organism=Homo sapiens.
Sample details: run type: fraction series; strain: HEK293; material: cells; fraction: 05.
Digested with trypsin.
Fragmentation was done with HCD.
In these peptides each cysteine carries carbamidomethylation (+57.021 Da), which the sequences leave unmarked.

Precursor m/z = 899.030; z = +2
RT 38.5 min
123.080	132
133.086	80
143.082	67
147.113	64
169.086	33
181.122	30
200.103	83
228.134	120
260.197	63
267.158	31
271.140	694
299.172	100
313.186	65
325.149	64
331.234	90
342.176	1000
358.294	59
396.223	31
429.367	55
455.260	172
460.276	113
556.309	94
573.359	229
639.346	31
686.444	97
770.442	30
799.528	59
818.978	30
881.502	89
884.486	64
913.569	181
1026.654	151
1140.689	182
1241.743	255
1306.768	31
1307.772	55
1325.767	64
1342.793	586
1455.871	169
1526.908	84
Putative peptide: [+43.0058]-VQALTTNLNLILEALK - 0.99
Backbone bonds with an ion: 15 of 15; From protein: La-related protein 1B (LARP1B, Q659C4); Species: Homo sapiens; Order not shown by the fragments: none
Peak identities:
147.113  y1
260.197  y2
331.234  y3
460.276  y4
573.359  y5
686.444  y6
799.528  y7
913.569  y8
1026.654  y9
1140.689  y10
1241.743  y11
1342.793  y12
1455.871  y13
1526.908  y14
143.082  b1
271.140  b2
342.176  b3
455.260  b4
556.309  b5
884.486  b8
1325.767  y12-17
818.978  y15-18^2+
325.149  b3-17
639.346  b6-18
200.103  int. QA
228.134  int. NL
313.186  int. QAL